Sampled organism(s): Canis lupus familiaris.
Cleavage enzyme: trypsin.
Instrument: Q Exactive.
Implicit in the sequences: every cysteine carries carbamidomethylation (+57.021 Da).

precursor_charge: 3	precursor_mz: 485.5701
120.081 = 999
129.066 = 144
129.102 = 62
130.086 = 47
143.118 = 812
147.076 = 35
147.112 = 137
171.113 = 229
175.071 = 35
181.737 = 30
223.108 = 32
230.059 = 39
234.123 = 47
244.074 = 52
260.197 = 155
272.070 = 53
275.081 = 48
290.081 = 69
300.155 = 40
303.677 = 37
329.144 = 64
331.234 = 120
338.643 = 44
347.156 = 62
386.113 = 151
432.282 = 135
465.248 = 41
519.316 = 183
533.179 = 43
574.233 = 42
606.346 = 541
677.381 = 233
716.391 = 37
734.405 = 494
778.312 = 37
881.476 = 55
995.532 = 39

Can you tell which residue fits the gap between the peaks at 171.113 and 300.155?
The two peaks differ by 129.042; this matches glutamate (E), residue mass 129.043.

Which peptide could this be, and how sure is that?
GLECNFGASSTALK - firm, 99%

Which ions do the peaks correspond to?
120.081 = F immonium, 129.066 = internal GA, 129.102 = y1-H2O+, 130.086 = y1-NH3+, 143.118 = a2+, 147.076 = internal SS-CO, 147.112 = y1+, 171.113 = b2+, 175.071 = internal SS, 260.197 = y2+, 272.070 = internal EC-H2O, 275.081 = internal CN, 290.081 = internal EC, 300.155 = b3+, 303.677 = y6++, 331.234 = y3+, 347.156 = internal ASST, 432.282 = y4+, 519.316 = y5+, 574.233 = b5+, 606.346 = y6+, 677.381 = y7+, 716.391 = y8-H2O+, 734.405 = y8+, 778.312 = b7+, 881.476 = y9+

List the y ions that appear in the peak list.
y1, y2, y3, y4, y5, y6, y7, y8 and y9.

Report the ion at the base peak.
You are looking at F immonium at m/z 120.081, which corresponds to the immonium ion of phenylalanine.

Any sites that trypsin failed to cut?
Missed cleavages: none.